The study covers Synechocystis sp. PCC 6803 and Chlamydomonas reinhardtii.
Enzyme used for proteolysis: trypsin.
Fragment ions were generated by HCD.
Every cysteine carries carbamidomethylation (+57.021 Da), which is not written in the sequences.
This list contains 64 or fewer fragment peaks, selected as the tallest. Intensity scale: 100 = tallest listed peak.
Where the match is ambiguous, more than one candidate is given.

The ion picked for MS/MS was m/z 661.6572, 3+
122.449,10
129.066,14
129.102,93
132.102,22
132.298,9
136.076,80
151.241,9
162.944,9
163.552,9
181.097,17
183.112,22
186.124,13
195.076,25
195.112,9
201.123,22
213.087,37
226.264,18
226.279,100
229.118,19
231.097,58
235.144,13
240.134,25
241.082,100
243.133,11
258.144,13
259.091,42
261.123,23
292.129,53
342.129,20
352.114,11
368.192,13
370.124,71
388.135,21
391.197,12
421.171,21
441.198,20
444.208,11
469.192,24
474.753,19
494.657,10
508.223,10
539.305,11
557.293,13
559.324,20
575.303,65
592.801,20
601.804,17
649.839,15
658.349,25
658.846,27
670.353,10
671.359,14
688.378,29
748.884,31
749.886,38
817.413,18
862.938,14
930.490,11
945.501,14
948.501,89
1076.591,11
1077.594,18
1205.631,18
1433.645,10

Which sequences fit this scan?
EEEVYQEKPYIGKEEL (firm)

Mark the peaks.
132.102  y1
575.303  y5
688.378  y6
948.501  y8
474.753  y8^2
1076.591  y9
1205.631  y10
748.884  y12^2
862.938  y14^2
259.091  b2
388.135  b3
243.133  y2-H2O
557.293  y5-H2O
671.359  y6-NH3
930.490  y8-H2O
658.349  y11-H2O^2
658.846  y11-NH3^2
241.082  b2-H2O
370.124  b3-H2O
469.192  b4-H2O
231.097  a2
186.124  int. GK
201.123  int. EV-CO
229.118  int. EV
240.134  int. EK-H2O
258.144  int. EK
261.123  int. PY
292.129  int. YQ
391.197  int. VYQ
421.171  int. YQE
444.208  int. GKEE
559.324  int. PYIGK
136.076  immonium Y

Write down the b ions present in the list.
b2 and b3.

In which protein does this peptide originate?
40S ribosomal protein S3 (CHLRE_02g102250v5, A0A2K3E2C7, Chlamydomonas reinhardtii), residues 172 to 187.

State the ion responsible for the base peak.
The peak at m/z 241.082 is b2-H2O: the first 2 residues (EE), charge 1+ after loss of water.

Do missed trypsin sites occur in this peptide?
1 missed: after K13.